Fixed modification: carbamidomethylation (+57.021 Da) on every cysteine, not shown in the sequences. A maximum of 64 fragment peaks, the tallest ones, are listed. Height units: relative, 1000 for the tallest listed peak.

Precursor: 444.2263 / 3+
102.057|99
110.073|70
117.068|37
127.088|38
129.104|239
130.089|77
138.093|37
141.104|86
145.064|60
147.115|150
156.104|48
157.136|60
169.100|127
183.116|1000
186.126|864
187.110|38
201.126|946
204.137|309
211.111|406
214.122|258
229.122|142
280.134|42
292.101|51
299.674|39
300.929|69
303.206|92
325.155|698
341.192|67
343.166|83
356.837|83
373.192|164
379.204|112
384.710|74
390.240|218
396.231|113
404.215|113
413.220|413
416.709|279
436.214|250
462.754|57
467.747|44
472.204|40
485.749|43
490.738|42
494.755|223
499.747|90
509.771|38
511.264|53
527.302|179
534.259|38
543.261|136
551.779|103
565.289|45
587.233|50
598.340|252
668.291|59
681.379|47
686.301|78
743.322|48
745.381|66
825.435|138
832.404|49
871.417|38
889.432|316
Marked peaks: 147.115 is y1; 204.137 is y2; 303.206 is y3; 390.240 is y4; 527.302 is y5; 598.340 is y6; 299.674 is y6++; 745.381 is y7; 373.192 is y7++; 832.404 is y8; 416.709 is y8++; 889.432 is y9; 494.755 is y10++; 551.779 is y11++; 229.122 is b2; 343.166 is b3; 129.104 is y1-H2O; 130.089 is y1-NH3; 186.126 is y2-H2O; 187.110 is y2-NH3; 681.379 is y7-CH4SO; 341.192 is y7-CH4SO++; 384.710 is y8-CH4SO++; 825.435 is y9-CH4SO; 871.417 is y9-H2O; 436.214 is y9-H2O++; 462.754 is y10-CH4SO++; 485.749 is y10-H2O++; 543.261 is y11-NH3++; 211.111 is b2-H2O; 325.155 is b3-H2O; 102.057 is a1; 201.126 is a2; 117.068 is int GS-CO; 145.064 is int GS; 214.122 is int VN; 292.101 is int GSM[+15.9949]; 110.073 is immonium H
Assignment: EVNVGSM[+15.9949]AHSVGK (confident, 99%)
Molecular formula: C54H91N17O20S
Calculated mass: 1329.6347 Da
Error: +16.8 ppm
Matched intensity: 71%
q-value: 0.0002
Precursor neutral mass: 1329.657 Da

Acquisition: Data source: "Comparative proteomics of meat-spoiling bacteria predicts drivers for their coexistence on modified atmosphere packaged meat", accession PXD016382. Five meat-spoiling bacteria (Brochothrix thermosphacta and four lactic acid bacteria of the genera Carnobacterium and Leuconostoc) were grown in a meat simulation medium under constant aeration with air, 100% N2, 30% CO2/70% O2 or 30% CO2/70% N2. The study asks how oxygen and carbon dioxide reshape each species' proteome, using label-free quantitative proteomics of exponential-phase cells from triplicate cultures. Experimental condition: material: bacterial cells; medium: meat simulation medium; time: exponential growth phase. The proteins had been digested by trypsin. Instrument: Q Exactive HF-X, HCD.